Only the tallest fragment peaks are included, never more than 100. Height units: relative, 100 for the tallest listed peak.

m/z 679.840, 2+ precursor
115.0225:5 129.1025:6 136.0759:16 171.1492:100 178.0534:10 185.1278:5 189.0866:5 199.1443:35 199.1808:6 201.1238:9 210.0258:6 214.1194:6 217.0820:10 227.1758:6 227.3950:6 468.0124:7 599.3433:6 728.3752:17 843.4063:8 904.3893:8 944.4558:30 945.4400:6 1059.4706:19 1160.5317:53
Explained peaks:
185.1278,y1 +R[Label:13C(6)15N(4)]
599.3433,y5
728.3752,y6 +E
843.4063,y7 +D
944.4558,y8 +T
1059.4706,y9 +D
1160.5317,y10 +T
199.1443,b2 +VV
171.1492,a2
189.0866,int TD-CO
201.1238,int VT
217.0820,int TD
Best hit: VVTDTDETELAR[Label:13C(6)15N(4)] (99%)
Modified residues: a heavy SILAC label on R12; Elemental formula: C49[13C]6H93N11[15N]4O24; Share of listed intensity explained: 78%; Bond coverage: 7 of 11; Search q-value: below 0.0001; From protein: Eukaryotic translation initiation factor 2 subunit 1 (EIF2S1, P05198)

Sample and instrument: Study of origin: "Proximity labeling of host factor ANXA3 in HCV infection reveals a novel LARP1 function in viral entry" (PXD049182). The study looks for host proteins near annexin A3 (ANXA3) in hepatitis C virus-infected hepatoma cells, using BioID2 proximity labeling with SILAC quantification. ANXA3-BioID2 or BioID2-only cells, HCV-infected or uninfected, were biotin-labeled. Conditions of this sample: organism: Homo sapiens; hepatitis C virus; strain: Huh7.5; material: cell lysate streptavidin pull-down; extract: biotinylated proteins, streptavidin enrichment, in-gel trypsin digest. The proteins had been digested by trypsin. MS/MS on Q Exactive, fragmentation by HCD.